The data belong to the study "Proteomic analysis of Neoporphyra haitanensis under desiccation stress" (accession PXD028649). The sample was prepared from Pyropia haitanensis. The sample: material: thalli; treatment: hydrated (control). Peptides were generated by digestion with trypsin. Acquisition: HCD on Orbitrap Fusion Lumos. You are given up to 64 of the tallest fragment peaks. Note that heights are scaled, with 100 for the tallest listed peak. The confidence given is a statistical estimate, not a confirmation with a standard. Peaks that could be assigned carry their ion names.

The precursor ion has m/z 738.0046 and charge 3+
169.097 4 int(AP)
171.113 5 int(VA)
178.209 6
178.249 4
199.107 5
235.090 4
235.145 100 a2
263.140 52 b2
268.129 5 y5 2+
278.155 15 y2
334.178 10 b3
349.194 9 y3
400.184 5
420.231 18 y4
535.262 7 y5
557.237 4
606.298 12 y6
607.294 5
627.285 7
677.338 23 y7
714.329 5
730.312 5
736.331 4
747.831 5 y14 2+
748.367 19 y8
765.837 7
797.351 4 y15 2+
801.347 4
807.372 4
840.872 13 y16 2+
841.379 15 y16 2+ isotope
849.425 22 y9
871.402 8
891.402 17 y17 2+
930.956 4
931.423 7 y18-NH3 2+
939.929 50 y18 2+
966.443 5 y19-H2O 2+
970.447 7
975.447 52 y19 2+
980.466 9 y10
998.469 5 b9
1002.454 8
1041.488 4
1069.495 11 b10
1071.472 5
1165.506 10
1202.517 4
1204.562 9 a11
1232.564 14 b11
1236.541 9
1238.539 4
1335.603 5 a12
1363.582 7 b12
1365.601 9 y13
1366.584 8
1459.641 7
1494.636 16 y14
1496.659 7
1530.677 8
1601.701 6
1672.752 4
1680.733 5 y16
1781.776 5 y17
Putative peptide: YVAPTSVEEAYMTAAADAAMK, carrying a sodium ion in place of a proton (+21.982 Da) at an undetermined site
Confidence in the match: highly likely, 90%
Other possibilities: none close
Protein match: Uncharacterized protein (I4F81_004135, A0ACC3BV56); Observed mass: 2210.992 Da